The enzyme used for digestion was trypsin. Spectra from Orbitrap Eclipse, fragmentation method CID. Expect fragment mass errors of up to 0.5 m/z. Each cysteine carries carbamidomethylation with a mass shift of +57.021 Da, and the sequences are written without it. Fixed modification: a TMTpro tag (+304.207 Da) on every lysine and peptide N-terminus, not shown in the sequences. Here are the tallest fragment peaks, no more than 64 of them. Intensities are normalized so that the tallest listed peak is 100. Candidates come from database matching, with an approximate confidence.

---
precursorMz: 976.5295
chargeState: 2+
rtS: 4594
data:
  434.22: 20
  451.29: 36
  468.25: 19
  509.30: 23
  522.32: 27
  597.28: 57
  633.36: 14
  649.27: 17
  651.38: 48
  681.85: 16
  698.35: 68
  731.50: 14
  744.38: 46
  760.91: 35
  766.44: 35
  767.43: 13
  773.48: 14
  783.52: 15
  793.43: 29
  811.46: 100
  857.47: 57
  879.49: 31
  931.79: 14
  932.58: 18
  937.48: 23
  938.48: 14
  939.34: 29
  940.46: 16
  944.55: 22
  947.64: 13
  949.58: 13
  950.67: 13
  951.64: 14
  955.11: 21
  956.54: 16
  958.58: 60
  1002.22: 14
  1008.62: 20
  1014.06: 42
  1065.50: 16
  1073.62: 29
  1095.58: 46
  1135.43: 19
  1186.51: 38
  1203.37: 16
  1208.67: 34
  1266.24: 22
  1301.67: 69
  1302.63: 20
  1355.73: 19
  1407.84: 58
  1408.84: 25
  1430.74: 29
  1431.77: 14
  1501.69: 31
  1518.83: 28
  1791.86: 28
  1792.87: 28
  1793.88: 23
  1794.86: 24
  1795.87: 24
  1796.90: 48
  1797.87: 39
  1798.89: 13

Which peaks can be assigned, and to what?
y1 +K = 451.29, y2 +A = 522.32, y3 +E = 651.38, y4 +D = 766.44, y5 +I = 879.49, y6 +E = 1008.62, y7 +S = 1095.58, y8 +L = 1208.67, y9 +F = 1355.73, y10 +Y = 1518.83, b1 +E = 434.22, b2 +Y = 597.28, b3 +F = 744.38, b4 +L = 857.47, b5 +S = 944.55, b6 +E = 1073.62, b7 +I = 1186.51, b8 +D = 1301.67, b9 +E = 1430.74, b10 +A = 1501.69, y3-H2O = 633.36, y4+i = 767.43, b8+i = 1302.63, b9+i = 1431.77

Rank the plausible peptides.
{"EYFLSEIDEAK": "very high, 99%"}

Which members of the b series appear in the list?
b1, b2, b3, b4, b5, b6, b7, b8, b9 and b10.

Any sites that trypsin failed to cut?
No site was missed.